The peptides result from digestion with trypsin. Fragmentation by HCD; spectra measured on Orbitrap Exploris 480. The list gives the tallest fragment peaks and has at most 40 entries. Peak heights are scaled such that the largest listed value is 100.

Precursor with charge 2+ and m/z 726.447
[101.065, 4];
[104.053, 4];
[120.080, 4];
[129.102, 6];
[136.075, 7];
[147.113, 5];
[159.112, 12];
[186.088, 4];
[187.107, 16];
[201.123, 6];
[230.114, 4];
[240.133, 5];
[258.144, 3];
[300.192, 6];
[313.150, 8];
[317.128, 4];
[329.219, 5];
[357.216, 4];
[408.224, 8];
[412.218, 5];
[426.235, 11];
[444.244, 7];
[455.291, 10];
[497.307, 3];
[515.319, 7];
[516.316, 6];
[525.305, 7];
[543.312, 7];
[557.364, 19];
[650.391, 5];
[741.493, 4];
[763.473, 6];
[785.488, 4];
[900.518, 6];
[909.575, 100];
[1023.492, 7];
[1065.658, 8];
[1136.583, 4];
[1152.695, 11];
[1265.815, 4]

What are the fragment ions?
147.113 is y1 +K, 557.364 is y5, 909.575 is y9, 455.291 is y9 2+, 1065.658 is y11 +GV, 1152.695 is y12 +S, 187.107 is b2 +SV, 300.192 is b3 +L, 444.244 is b5 +SG, 543.312 is b6 +V, 129.102 is y1-H2O, 426.235 is b5-H2O, 525.305 is b6-H2O, 159.112 is a2, 515.319 is a6, 201.123 is LS internal, 240.133 is PAA internal, 258.144 is LSG internal

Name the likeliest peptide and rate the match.
SVLSGVPAALPSLIK
Confidence: 99%

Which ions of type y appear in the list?
y1, y5, y9, y11 and y12.

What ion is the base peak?
m/z 909.575 is y9: the last 9 residues (PAALPSLIK), charge 1+.

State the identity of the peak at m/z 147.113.
m/z 147.113, ion y1, the last residue (K), charge 1+.

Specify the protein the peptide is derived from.
Nucleoside triphosphate pyrophosphohydrolase (mazG, A0A7J5JN94, Bacteroides thetaiotaomicron), residues 133 to 147 (not unique: other genes encoding it, 4).